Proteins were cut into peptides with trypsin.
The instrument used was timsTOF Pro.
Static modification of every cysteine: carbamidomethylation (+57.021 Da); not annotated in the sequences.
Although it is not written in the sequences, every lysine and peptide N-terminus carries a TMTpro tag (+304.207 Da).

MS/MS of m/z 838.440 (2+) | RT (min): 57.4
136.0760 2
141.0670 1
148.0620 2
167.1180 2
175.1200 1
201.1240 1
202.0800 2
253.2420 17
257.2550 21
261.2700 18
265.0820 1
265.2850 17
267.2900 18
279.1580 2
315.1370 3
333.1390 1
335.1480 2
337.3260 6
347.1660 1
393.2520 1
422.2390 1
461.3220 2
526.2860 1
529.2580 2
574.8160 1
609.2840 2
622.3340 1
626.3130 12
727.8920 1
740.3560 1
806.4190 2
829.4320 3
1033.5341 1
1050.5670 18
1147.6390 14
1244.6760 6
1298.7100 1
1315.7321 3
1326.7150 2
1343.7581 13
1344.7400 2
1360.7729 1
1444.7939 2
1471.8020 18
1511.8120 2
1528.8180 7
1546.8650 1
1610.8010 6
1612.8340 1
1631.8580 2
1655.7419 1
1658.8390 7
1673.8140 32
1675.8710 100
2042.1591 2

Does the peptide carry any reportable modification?
No reportable modification.

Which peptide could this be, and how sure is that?
RPQYSNPPVQGE (99%)

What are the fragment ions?
Imm-Y (136.0760) | y1 (148.0620) | y3 (333.1390) | int(PPVQ) (422.2390) | b1 (461.3220) | y5 (529.2580) | y6-NH3 (609.2840) | y6 (626.3130) | b10-NH3++ (727.8920) | y7 (740.3560) | precursor-H2O++ (829.4320) | b6-NH3 (1033.5341) | b6 (1050.5670) | b7 (1147.6390) | b8 (1244.6760) | b9-NH3 (1326.7150) | b9 (1343.7581) | b10 (1471.8020) | b11-NH3 (1511.8120) | b11 (1528.8180) | precursor (1675.8710)